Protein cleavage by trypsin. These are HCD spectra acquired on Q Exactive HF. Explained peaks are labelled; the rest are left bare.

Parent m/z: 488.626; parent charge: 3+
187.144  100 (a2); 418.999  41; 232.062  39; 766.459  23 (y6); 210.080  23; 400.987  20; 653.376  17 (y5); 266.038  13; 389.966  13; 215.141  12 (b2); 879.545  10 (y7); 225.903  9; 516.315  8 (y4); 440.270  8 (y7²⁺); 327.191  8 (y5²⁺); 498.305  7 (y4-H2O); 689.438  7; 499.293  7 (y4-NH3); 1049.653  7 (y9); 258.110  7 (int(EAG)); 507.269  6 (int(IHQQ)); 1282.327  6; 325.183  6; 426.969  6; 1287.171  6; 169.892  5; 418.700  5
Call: TIEAGLIIHQQLK (high, 99%)
Mods: none
Formula: C66H114N18O19
Intensity explained: 52%
Bond coverage: 6 of 12
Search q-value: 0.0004